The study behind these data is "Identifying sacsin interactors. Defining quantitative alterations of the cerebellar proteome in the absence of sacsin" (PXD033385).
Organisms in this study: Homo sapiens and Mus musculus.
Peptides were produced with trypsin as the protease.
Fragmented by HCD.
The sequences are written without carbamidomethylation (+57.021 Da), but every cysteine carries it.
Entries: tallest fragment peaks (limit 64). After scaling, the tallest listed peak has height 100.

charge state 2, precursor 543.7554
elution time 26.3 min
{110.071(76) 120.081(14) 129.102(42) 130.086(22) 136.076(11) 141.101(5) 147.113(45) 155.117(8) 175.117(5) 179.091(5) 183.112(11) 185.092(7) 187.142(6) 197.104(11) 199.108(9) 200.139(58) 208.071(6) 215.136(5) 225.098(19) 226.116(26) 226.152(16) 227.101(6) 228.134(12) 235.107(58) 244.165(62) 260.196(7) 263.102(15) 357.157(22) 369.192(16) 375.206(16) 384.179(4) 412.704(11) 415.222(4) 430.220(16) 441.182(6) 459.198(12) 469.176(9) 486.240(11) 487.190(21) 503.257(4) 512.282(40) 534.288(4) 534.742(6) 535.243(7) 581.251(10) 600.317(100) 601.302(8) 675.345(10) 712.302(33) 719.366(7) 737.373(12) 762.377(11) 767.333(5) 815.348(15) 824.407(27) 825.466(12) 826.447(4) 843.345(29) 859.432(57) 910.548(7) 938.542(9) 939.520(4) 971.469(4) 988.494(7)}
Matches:
* DFSHPQMPK (99%)
PTMs: none
Calculated mass: 1085.4964 Da
Precursor error: -0.2 ppm
Cleavages seen: 8 of 8
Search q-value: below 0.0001
Order taken from the database: none
Identified fragments: [(600.317, "y5"), (110.071, "H immonium"), (244.165, "y2"), (235.107, "a2"), (147.113, "y1"), (129.102, "y1-18"), (712.302, "b6"), (843.345, "b7"), (824.407, "y7"), (226.116, "internal PQ"), (130.086, "y1-17"), (357.157, "internal PQM"), (487.190, "b4"), (225.098, "internal SH"), (226.152, "y2-18"), (369.192, "y6^2+"), (375.206, "y3"), (263.102, "b2"), (815.348, "a7"), (120.081, "F immonium"), (459.198, "a4"), (737.373, "y6"), (412.704, "y7^2+"), (486.240, "y8^2+"), (197.104, "internal SH-28"), (469.176, "b4-18"), (535.243, "precursor-17^2+"), (534.742, "precursor-18^2+"), (503.257, "y4"), (971.469, "y8")]